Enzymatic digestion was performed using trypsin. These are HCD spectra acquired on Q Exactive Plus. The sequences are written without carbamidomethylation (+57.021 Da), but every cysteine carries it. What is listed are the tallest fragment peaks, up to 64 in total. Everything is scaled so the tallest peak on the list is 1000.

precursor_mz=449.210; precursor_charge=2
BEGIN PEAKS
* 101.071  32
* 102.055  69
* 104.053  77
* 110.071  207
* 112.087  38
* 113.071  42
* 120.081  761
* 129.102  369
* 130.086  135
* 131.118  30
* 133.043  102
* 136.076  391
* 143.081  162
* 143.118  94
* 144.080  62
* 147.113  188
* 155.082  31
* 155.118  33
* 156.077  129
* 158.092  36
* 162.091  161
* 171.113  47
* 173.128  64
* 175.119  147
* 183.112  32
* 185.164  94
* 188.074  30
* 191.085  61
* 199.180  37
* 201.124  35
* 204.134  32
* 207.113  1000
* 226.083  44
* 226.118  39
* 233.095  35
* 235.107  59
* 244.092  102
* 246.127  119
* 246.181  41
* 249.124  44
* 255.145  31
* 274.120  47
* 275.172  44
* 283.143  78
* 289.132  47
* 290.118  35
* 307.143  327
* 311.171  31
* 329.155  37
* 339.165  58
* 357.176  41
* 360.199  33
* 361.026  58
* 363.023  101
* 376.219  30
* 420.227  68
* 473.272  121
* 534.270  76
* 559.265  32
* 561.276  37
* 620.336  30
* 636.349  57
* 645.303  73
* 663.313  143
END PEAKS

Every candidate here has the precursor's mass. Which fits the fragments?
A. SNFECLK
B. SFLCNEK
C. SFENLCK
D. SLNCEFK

Candidate C.

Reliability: almost certain, 98%
Annotation:
- a2, 207.113
- imm(F), 120.081
- y1-H2O, 129.102
- y2, 307.143
- y1, 147.113
- y5, 663.313
- y1-NH3, 130.086
- int. LC-CO, 246.127
- int. EN, 244.092
- imm(C(cam)), 133.043
- y4, 534.270
- y5-H2O, 645.303
- imm(E), 102.055
- y3, 420.227
- b2, 235.107
- int. ENL-H2O, 339.165
- y2-H2O, 289.132
- int. LC, 274.120
- int. EN-H2O, 226.083
- int. ENL, 357.176
- y2-NH3, 290.118